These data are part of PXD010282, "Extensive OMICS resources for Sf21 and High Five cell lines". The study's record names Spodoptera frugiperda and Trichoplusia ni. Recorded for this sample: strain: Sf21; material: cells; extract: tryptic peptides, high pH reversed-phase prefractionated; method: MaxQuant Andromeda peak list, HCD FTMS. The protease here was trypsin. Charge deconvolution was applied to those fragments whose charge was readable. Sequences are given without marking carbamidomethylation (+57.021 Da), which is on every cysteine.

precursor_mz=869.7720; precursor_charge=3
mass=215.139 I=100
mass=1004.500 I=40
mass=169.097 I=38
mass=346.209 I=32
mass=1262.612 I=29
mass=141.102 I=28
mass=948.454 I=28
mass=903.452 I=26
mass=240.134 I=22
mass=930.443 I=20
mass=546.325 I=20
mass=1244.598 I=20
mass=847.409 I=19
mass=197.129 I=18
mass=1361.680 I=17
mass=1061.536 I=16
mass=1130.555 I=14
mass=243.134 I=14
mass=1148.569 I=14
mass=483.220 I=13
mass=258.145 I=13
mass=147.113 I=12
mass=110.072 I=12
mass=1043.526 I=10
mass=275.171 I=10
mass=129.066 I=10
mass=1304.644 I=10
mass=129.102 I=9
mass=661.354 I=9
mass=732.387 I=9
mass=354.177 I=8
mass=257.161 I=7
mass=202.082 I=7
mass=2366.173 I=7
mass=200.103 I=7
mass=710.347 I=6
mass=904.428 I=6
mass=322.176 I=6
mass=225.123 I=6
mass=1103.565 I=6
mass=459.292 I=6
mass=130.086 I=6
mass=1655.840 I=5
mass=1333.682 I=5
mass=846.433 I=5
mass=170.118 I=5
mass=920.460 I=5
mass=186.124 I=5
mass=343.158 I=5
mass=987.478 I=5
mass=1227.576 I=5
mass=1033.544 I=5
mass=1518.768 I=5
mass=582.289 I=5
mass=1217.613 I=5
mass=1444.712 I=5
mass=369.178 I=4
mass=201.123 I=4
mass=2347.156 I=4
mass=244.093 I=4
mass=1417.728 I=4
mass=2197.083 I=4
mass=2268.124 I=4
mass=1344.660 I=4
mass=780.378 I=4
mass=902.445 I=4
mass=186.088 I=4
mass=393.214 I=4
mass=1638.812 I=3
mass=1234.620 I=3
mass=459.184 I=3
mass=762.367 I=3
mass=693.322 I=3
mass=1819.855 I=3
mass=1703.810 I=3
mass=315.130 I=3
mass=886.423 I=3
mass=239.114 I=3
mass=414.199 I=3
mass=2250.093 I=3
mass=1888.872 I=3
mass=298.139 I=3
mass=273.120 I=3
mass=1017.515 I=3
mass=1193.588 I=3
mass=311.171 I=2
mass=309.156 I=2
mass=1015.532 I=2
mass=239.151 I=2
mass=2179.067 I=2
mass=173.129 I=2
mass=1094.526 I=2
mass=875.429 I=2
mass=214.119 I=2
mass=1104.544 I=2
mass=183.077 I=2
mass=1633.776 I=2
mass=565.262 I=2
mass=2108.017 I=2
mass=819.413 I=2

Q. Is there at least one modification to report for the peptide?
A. No, none to report.

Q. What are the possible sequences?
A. EIPAANEVQHTLSNVTGNADSIAQK
How sure: secure

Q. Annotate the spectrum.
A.
215.139: a2
1004.500: y10
169.097: PA internal
346.209: y3
141.102: PA-CO internal
903.452: y9
240.134: PAA internal
546.325: y5
243.134: b2
483.220: PAANE internal
258.145: y2-NH3
147.113: y1
110.072: imm(H)
275.171: y2
1304.644: y13
129.102: y1-H2O
661.354: y6
732.387: y7
354.177: PAAN internal
257.161: y2-H2O
202.082: SN internal
200.103: AQ internal
322.176: b3-H2O
225.123: b2-H2O
1103.565: y11
459.292: y4
130.086: y1-NH3
1655.840: y16
846.433: y8
186.124: NV-CO internal
343.158: NEV internal
987.478: y10-NH3
1518.768: y15
582.289: PAANEV internal
1217.613: y12
201.123: LS internal
2347.156: y23-H2O
244.093: NE internal
1417.728: y14
2197.083: y21
2268.124: y22
186.088: AN internal
393.214: b4-H2O
1638.812: y16-NH3
315.130: ANE internal
886.423: y9-NH3
239.114: HT internal
414.199: ANEV internal
2250.093: y22-H2O
273.120: TGN internal
2179.067: y21-H2O
173.129: LS-CO internal
214.119: NV internal
819.413: y16-H2O 2+

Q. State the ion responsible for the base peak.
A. The signal at m/z 215.139 corresponds to a2, namely the first 2 residues (EI), charge 1+, minus CO.

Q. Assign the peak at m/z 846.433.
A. m/z 846.433 represents y8, namely the last 8 residues (NADSIAQK), charge 1+.

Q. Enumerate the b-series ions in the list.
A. b2.

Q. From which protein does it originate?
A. AP complex subunit beta (LOC118274629, A0A9R0DTC6, Spodoptera frugiperda), residues 827 to 851; number of other genes with the same peptide: 1.